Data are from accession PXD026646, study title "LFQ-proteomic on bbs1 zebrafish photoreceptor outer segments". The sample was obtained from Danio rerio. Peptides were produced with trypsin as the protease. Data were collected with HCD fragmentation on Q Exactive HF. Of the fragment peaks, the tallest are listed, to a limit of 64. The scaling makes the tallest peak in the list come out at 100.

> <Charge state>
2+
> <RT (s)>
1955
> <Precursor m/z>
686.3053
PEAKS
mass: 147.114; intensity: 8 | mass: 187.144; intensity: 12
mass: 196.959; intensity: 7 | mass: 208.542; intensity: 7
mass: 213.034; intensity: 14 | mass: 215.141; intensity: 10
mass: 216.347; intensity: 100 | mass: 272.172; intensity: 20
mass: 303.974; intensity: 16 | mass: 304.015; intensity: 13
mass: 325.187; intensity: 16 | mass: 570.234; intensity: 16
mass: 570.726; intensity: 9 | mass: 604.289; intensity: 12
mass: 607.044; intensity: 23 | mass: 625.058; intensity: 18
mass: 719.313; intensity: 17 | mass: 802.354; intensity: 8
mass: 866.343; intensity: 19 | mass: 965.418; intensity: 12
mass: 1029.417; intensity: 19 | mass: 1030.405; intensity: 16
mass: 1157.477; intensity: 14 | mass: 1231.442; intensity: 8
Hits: {"LTQYM[Oxidation]DGSGMPR": "99%"}
Formula: C56H90N16O20S2
Calculated monoisotopic mass: 1370.5959 Da
Error: +0.1 ppm
Matched intensity: 44%
Backbone bonds with an ion: 6 of 11
Protein: Calcium/calmodulin-dependent protein kinase type II delta 2 chain (camk2d2, Q6DGS3)
Residues: 510-521
Residues whose order the peaks leave open: L1-T2, G7-M10, P11-R12
Interpreted peaks: 272.172 = y2 | 604.289 = y6 | 719.313 = y7 | 866.343 = y8 | 1029.417 = y9 | 1157.477 = y10 | 215.141 = b2 | 802.354 = y8-CH4SO | 965.418 = y9-CH4SO | 570.234 = y10-H2O++ | 570.726 = y10-NH3++ | 325.187 = b3-H2O | 187.144 = a2